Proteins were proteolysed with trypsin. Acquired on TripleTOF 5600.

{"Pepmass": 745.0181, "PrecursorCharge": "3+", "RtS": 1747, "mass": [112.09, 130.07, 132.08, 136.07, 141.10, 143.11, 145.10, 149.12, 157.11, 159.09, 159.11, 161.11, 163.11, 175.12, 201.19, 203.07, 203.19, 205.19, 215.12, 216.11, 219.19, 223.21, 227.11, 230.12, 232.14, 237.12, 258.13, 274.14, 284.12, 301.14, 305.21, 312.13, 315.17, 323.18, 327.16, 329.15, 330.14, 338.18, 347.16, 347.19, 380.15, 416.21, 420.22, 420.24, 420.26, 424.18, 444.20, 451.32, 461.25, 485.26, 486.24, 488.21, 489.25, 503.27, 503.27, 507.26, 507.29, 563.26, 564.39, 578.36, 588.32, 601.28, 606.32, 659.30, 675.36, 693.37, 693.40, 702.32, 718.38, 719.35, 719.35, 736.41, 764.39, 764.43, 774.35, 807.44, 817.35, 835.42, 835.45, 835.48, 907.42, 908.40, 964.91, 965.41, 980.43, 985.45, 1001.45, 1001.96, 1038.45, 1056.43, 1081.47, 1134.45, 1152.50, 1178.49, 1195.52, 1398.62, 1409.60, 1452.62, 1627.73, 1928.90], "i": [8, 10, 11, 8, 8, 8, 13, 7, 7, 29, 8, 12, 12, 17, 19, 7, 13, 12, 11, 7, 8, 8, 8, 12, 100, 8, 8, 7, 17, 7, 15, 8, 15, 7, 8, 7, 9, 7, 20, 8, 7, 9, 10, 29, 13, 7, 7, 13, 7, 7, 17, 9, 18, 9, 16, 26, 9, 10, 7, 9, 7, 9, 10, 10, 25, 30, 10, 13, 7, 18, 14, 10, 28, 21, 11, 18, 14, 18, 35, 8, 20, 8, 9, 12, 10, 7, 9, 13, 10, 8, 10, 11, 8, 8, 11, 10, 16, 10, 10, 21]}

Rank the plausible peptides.
(itraq8)-DSVSAAWNTYDTDRDGR, probability 0.99

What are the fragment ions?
[(112.09, "Imm-R-NH3"), (136.07, "Imm-Y"), (157.11, "y1-H2O"), (159.09, "Imm-W"), (175.12, "y1"), (215.12, "y2-NH3"), (232.14, "y2"), (301.14, "y5-NH3++"), (329.15, "y3-H2O"), (330.14, "y3-NH3"), (347.16, "y3"), (380.15, "internal-TYD"), (420.24, "b1"), (485.26, "y4-H2O"), (486.24, "y4-NH3"), (488.21, "internal-DTDR"), (489.25, "b2-H2O"), (503.27, "y4"), (588.32, "b3-H2O"), (675.36, "b4-H2O"), (693.37, "b4"), (702.32, "y6-NH3"), (719.35, "y6"), (817.35, "y7-NH3"), (835.45, "b6"), (907.42, "y16++"), (1001.45, "b15++"), (1001.96, "b15++ isotope"), (1081.47, "y9-NH3"), (1398.62, "y11"), (1452.62, "y12-NH3"), (1627.73, "y14")]